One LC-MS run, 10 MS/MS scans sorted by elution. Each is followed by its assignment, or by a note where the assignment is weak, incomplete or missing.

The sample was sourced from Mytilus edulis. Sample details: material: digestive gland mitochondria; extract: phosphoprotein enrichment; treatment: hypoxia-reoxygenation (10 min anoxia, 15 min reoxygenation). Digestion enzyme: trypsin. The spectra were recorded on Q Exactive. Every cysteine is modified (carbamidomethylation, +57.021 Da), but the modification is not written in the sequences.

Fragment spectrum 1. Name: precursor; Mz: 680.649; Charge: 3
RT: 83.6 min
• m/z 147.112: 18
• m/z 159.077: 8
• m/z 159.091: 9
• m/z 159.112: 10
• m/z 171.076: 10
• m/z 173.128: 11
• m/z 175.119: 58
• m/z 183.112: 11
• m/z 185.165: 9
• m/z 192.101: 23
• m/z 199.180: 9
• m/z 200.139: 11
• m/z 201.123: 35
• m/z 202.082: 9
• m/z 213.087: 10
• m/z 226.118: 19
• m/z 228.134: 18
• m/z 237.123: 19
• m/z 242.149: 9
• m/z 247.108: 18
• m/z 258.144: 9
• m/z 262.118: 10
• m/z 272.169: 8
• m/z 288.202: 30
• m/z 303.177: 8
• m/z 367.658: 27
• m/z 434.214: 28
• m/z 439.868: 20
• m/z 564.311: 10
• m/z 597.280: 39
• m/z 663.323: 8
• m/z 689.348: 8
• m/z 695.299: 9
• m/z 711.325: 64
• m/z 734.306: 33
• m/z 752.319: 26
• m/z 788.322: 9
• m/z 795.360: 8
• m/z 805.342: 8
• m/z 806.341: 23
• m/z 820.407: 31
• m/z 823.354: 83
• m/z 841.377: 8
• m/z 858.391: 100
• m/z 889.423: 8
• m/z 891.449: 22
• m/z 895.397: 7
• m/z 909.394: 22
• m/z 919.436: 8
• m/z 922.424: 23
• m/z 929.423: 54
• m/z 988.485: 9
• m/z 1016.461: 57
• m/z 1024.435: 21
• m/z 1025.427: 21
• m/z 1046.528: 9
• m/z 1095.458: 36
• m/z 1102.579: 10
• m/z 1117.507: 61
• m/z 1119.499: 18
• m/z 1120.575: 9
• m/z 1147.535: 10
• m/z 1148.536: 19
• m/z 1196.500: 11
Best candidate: KDYGSNSAVTSAFNYMQR picked at isotope +1
Certainty: very strong, 99%
Not ruled out: none close
Calculated monoisotopic mass: 2037.9214 Da | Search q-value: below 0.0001 | From protein: Tetraspanin (MEDL_24028, A0A8S3RYR7) | Taxon: Mytilus edulis
Ion assignments: 159.077 int. SA, 173.128 int. VT-CO, 175.119 y1, 183.112 int. VT-H2O, 201.123 int. VT, 202.082 int. SN, 226.118 b2-H2O, 258.144 int. SAV, 262.118 int. FN, 303.177 y2, 367.658 b7-H2O²⁺, 434.214 y3, 597.280 y4, 711.325 y5, 734.306 b7-H2O, 752.319 b7, 795.360 a8, 805.342 b8-H2O, 806.341 b8-H2O isotope, 823.354 b8, 858.391 y6, 922.424 b9, 929.423 y7, 1016.461 y8, 1117.507 y9

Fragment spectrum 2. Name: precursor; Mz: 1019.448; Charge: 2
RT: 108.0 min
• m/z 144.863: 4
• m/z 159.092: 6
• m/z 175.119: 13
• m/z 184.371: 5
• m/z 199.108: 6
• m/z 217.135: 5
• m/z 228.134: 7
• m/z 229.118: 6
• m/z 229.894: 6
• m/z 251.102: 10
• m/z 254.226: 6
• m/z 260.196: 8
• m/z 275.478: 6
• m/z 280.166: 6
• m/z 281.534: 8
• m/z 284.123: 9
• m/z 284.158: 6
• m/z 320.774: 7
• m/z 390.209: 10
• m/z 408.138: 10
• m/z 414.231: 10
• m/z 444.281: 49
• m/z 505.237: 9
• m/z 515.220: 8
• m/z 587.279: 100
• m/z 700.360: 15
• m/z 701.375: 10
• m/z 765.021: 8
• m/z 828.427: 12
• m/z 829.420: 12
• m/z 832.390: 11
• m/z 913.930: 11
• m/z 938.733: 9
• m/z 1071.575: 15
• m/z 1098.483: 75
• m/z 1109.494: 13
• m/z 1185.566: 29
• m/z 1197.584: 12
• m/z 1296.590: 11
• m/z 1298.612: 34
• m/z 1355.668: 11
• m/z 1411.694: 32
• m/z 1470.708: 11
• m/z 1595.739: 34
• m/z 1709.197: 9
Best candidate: DYECN[+0.9840]GIDEIQLPGEER
Certainty: weak, 50%
Not ruled out: DYECNGIDEIQLPGEER picked at isotope +1 - weak, 40%
Either deamidation, or the instrument picked a heavier isotope.
Ion assignments under the best match: 175.119 y1, 251.102 a2, 284.123 int. PGE, 408.138 b3, 587.279 y5, 700.360 y6, 828.427 y7, 1185.566 y10, 1355.668 y12, 1470.708 y13

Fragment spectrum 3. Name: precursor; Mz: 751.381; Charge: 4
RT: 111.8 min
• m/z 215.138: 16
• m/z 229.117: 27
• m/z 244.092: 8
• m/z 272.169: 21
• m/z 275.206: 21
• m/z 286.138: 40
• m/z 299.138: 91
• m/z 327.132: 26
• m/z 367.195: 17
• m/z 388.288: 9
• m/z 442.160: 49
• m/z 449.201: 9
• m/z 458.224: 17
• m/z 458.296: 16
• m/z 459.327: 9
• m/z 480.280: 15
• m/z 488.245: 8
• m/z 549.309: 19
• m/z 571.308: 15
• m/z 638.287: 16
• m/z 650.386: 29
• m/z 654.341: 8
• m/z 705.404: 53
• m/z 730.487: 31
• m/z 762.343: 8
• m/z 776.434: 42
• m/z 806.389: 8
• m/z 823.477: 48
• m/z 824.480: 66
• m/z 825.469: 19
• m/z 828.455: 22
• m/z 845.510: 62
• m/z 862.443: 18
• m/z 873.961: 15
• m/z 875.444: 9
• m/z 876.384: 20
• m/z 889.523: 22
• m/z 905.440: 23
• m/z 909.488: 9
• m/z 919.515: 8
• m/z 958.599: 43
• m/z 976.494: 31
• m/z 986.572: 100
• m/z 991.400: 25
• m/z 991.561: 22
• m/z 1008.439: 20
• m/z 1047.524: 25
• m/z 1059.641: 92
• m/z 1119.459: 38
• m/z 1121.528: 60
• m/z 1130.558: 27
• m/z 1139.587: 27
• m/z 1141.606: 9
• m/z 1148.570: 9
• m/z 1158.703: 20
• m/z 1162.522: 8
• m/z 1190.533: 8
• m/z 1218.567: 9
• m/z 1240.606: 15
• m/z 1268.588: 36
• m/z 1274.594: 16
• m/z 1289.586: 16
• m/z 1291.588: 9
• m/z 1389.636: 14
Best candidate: YYDLGLPYRDQ[+0.9840]TDDQVTIDSALAIKK
Certainty: weak, 45%
Not ruled out: YYDLGLPYRDQTDDQ[+0.9840]VTIDSALAIKK - very weak, 30%; YYDLGLPYRDQTDDQVTIDSALAIKK picked at isotope +1 - very weak, 5%
From protein: Isocitrate dehydrogenase [NADP] (MEDL_67662, A0A8S3VHW6) | Taxon: Mytilus edulis
Ion assignments under the best match: 275.206 y2, 286.138 int. DLG, 299.138 a2, 327.132 b2, 388.288 y3, 442.160 b3, 449.201 int. YDLG, 459.327 y4, 730.487 y7, 762.343 int. PYRDQ[+0.9840]T, 845.510 y8, 873.961 y16²⁺, 958.599 y9, 1059.641 y10, 1130.558 y20-H2O²⁺, 1139.587 y20²⁺, 1158.703 y11

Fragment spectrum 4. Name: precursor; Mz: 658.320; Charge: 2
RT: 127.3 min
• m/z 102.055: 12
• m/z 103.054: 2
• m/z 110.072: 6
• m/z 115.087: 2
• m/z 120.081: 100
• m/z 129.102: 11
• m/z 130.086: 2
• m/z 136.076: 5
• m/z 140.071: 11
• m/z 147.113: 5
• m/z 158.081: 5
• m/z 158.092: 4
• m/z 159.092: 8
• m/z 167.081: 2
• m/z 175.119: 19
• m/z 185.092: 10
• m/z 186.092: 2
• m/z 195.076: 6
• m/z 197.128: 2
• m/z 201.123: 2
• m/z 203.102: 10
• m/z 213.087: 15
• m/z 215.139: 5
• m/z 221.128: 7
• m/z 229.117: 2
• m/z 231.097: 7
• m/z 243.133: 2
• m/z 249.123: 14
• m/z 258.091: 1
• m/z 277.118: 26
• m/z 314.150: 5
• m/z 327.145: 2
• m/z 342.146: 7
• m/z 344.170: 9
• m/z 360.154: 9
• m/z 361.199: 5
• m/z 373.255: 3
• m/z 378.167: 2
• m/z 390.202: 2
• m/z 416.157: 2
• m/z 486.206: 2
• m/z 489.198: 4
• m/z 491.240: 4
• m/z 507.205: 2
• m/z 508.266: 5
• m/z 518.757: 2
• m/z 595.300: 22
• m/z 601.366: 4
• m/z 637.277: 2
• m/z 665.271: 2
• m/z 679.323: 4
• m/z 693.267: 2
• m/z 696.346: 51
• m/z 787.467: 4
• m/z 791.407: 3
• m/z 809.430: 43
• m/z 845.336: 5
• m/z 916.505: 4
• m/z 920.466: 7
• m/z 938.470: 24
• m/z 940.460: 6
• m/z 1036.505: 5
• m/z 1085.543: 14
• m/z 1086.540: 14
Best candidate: no reliable match

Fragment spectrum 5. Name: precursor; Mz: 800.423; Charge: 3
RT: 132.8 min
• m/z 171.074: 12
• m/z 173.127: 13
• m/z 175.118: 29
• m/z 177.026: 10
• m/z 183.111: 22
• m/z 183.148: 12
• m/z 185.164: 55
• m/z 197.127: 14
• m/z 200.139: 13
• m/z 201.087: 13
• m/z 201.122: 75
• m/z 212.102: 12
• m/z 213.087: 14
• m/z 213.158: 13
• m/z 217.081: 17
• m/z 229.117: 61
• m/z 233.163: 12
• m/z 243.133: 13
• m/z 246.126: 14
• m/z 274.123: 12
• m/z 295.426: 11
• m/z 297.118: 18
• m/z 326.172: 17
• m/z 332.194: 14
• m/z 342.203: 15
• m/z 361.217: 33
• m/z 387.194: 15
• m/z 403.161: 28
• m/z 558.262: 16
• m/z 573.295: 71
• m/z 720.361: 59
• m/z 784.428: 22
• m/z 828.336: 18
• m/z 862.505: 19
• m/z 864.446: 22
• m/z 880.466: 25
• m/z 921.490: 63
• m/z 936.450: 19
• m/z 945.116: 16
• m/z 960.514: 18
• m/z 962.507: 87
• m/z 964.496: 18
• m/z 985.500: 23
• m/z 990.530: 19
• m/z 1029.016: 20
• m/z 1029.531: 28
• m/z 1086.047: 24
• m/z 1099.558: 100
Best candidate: LDLSEICLELLHNKFPDSVR picked at isotope +1
Certainty: very strong, 99%
Not ruled out: none close
Calculated monoisotopic mass: 2397.2362 Da | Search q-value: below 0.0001 | From protein: ER membrane protein complex subunit 2 (MEDL_30555, A0A8S3SE89) | Taxon: Mytilus edulis
Ion assignments: 175.118 y1, 201.122 a2, 213.087 int. PD, 217.081 int. SE, 229.117 b2, 243.133 int. EI, 246.126 int. IC-CO, 274.123 int. IC, 342.203 b3, 361.217 y3, 403.161 int. EIC, 573.295 y5, 720.361 y6, 784.428 y13²⁺, 864.446 y14²⁺, 962.507 y8, 985.500 y16²⁺, 1029.016 y17²⁺, 1099.558 y9

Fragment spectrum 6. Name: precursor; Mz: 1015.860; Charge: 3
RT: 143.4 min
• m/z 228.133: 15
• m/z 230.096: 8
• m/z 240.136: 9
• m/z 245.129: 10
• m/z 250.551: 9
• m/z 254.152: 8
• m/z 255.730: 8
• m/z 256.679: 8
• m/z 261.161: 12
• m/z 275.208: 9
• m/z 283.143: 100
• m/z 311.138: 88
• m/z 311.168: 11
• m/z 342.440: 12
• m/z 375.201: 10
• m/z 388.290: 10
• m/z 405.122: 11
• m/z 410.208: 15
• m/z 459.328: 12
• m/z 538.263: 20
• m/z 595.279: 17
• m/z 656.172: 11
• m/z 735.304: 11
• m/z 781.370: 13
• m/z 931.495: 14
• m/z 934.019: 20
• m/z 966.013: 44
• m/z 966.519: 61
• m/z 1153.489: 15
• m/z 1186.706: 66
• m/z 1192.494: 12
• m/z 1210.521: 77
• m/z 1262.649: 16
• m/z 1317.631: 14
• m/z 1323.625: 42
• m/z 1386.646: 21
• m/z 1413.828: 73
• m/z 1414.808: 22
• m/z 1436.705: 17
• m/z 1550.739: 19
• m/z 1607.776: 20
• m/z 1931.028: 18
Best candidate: YFVQICTTTPCM[+15.9949]LGGIGSDLILEAIKK picked at isotope +1
Certainty: strong, 90%
Not ruled out: none close
Calculated monoisotopic mass: 3043.5432 Da | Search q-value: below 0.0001 | From protein: NDUFV2 (MEDL_39194, A0A8S3T3R2) | Taxon: Mytilus edulis
Ion assignments: 228.133 int. VQ, 275.208 y2, 283.143 a2, 311.138 b2, 375.201 int. FVQ, 388.290 y3, 405.122 int. PCM[+15.9949], 410.208 b3, 459.328 y4, 538.263 b4, 934.019 y18-CH4SO²⁺, 966.013 y18²⁺, 966.519 y18²⁺ isotope, 1186.706 y11, 1413.828 y14, 1931.028 y18

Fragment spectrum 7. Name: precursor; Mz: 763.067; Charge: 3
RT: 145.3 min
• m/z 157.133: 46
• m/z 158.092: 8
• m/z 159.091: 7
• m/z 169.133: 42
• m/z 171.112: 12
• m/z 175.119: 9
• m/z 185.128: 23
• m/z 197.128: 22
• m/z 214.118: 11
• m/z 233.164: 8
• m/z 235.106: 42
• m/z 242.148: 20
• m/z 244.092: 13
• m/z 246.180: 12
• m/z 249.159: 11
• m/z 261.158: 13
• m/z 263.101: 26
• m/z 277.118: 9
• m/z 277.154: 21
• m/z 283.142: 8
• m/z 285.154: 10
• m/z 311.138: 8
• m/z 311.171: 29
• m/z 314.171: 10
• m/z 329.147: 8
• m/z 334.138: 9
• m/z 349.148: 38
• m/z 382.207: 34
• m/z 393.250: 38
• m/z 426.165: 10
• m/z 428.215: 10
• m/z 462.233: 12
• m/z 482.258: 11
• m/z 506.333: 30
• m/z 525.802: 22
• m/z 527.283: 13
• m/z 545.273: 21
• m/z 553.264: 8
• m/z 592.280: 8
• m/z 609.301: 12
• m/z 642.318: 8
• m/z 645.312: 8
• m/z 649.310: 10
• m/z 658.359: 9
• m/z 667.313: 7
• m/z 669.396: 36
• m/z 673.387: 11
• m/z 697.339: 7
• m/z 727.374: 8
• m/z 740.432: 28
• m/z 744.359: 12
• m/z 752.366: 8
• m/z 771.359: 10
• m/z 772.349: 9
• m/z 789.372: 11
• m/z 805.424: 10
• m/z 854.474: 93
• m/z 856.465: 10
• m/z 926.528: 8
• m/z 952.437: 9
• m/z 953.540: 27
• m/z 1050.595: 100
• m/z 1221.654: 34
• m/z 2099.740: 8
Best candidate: ALENVDFYLGNPVNAYLFVK picked at isotope +1
Certainty: very strong, 99%
Not ruled out: none close
Calculated monoisotopic mass: 2285.1732 Da | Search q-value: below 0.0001
Ion assignments: 157.133 a2, 171.112 int. LG, 185.128 b2, 197.128 y3²⁺, 214.118 int. NV, 233.164 int. LF-CO, 235.106 int. AY, 244.092 int. EN, 246.180 y2, 249.159 int. YL-CO, 261.158 int. LF, 263.101 int. DF, 277.154 int. YL, 283.142 int. FY-CO, 285.154 int. LGN, 311.138 int. FY, 311.171 int. NPV, 314.171 b3, 329.147 int. NVD, 349.148 int. NAY, 382.207 int. LGNP, 393.250 y3, 426.165 int. DFY, 428.215 b4, 462.233 int. NAYL, 506.333 y4, 525.802 y9²⁺, 527.283 b5, 545.273 int. PVNAY, 658.359 int. PVNAYL, 669.396 y5, 740.432 y6, 771.359 b7-H2O, 772.349 b7-NH3, 789.372 b7, 854.474 y7, 952.437 b8, 953.540 y8, 1050.595 y9, 1221.654 y11

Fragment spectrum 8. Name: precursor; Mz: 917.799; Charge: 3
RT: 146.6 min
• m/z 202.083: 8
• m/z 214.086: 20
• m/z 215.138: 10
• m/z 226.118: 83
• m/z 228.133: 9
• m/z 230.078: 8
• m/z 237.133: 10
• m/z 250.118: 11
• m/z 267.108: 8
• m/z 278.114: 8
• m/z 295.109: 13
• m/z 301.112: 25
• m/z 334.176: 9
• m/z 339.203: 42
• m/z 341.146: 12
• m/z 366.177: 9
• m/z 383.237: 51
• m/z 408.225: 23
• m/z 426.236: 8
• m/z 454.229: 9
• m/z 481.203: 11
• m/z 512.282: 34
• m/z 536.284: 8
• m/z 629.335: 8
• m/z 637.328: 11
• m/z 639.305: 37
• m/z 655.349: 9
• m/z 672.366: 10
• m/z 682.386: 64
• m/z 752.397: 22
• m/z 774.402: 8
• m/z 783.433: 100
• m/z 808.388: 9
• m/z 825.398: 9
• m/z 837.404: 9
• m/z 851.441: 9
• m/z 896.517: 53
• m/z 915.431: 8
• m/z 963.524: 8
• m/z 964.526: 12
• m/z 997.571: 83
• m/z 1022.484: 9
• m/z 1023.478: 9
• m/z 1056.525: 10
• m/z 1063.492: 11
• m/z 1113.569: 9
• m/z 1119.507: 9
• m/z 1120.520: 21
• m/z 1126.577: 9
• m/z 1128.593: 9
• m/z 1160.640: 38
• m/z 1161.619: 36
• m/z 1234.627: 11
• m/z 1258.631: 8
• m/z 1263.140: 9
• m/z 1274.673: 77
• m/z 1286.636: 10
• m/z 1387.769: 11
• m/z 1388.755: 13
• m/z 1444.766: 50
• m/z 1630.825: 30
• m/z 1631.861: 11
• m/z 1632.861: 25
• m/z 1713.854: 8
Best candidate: ANDPQLSVFM[+15.9949]WGINYTITGLEHVK picked at isotope +2
Certainty: strong, 95%
Not ruled out: none close
Calculated monoisotopic mass: 2748.3581 Da | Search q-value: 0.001 | From protein: 1-phosphatidylinositol-5-phosphate 4-kinase (MEDL_59302, A0A8S3UTM7) | Taxon: Mytilus edulis
Ion assignments: 202.083 int. ND-CO, 215.138 int. TI, 226.118 int. PQ, 228.133 int. IN, 230.078 int. ND, 237.133 int. HV, 250.118 int. NY-CO, 267.108 int. EH, 278.114 int. NY, 295.109 int. FM[+15.9949], 301.112 b3, 334.176 int. SVF, 339.203 int. PQL, 341.146 int. DPQ, 366.177 int. EHV, 383.237 y3, 426.236 int. PQLS, 454.229 int. DPQL, 512.282 y4, 629.335 y11-NH3²⁺, 639.305 b6, 672.366 int. PQLSVF, 682.386 y6, 783.433 y7, 808.388 b8-NH3, 825.398 b8, 896.517 y8, 997.571 y9, 1119.507 b10, 1120.520 b10 isotope, 1160.640 y10, 1274.673 y11, 1387.769 y12, 1444.766 y13

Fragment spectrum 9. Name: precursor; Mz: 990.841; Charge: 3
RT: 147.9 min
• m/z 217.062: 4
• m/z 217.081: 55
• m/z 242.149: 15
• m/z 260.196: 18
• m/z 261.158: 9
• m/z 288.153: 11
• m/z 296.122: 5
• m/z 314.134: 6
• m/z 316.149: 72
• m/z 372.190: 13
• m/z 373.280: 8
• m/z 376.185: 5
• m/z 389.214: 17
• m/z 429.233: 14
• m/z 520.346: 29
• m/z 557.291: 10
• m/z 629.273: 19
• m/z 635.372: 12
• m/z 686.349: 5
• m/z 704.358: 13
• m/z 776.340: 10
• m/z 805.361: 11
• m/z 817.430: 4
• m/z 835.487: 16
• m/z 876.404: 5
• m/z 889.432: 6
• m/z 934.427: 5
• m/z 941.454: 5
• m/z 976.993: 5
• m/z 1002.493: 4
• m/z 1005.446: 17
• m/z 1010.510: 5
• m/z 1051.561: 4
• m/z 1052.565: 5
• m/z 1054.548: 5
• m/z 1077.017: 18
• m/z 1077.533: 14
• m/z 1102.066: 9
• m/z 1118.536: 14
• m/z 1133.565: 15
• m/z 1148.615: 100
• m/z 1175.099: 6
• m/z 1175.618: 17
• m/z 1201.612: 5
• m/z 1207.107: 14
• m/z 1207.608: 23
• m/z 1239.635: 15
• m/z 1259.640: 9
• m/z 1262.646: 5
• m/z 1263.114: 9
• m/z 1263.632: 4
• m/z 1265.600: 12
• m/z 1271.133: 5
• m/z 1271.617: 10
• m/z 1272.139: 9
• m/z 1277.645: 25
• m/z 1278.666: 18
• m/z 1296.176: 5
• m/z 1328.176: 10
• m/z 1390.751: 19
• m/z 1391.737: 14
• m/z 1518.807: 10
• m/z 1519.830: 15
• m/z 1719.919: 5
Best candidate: TDVLQFLAESM[+15.9949]AEKLEPSESIDFLLK picked at isotope +1
Certainty: very strong, 99%
Not ruled out: none close
Calculated monoisotopic mass: 2968.4991 Da | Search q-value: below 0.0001
Ion assignments: 217.081 b2, 242.149 int. LQ, 260.196 y2, 261.158 int. FL, 288.153 a3, 296.122 int. EPS-H2O, 314.134 int. EPS, 316.149 b3, 373.280 y3, 376.185 int. IDF, 389.214 int. LQF, 429.233 b4, 520.346 y4, 557.291 b5, 629.273 int. PSESID, 635.372 y5, 686.349 b6-H2O, 704.358 b6, 835.487 y7, 976.993 y17²⁺, 1051.561 y9, 1052.565 y9 isotope, 1133.565 y20²⁺, 1148.615 y10, 1207.107 y21²⁺, 1207.608 y21²⁺ isotope, 1259.640 y11-H2O, 1271.133 y22²⁺, 1277.645 y11, 1390.751 y12

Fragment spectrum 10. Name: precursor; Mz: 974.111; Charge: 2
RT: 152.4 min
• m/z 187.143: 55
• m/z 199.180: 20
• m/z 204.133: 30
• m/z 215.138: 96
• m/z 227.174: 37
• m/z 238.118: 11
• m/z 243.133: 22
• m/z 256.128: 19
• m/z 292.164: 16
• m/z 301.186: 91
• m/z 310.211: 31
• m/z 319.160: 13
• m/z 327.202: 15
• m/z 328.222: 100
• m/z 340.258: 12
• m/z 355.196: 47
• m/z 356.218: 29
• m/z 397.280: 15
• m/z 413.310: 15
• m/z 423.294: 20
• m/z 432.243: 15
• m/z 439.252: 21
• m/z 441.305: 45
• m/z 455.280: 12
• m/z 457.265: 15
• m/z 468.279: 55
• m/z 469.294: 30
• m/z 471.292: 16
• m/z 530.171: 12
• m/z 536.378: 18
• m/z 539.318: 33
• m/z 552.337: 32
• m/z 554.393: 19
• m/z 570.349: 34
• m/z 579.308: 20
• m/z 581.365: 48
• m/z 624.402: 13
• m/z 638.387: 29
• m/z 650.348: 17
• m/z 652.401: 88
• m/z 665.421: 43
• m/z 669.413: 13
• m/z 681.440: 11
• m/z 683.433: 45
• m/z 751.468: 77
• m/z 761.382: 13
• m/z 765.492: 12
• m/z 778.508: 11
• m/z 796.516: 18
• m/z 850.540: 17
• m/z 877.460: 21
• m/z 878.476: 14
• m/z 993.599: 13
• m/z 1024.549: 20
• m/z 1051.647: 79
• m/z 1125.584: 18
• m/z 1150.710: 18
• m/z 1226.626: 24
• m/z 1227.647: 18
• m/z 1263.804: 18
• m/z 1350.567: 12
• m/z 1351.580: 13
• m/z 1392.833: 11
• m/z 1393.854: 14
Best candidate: TLLILELVPSAVLIAVPGK picked at isotope +1
Certainty: strong, 90%
Not ruled out: none close
Calculated monoisotopic mass: 1945.2227 Da | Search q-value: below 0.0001 | From protein: UBX domain-containing protein 4 (MEDL_57082, A0A8S3UFM2) | Taxon: Mytilus edulis
Ion assignments: 187.143 a2, 199.180 int. LL-CO, 204.133 y2, 215.138 b2, 227.174 int. LL, 238.118 int. PSA-H2O, 243.133 int. LE, 256.128 int. PSA, 301.186 y3, 310.211 b3-H2O, 328.222 b3, 340.258 int. LLI, 355.196 int. VPSA, 356.218 int. ILE, 397.280 int. AVLI, 413.310 a4, 423.294 b4-H2O, 439.252 int. ELVP, 441.305 b4, 468.279 int. PSAVL, 471.292 y5, 536.378 b5-H2O, 554.393 b5, 581.365 int. PSAVLI, 665.421 b6-H2O, 683.433 b6, 778.508 b7-H2O, 796.516 b7, 850.540 y9-NH3, 1051.647 y11, 1150.710 b11, 1263.804 y13, 1392.833 y14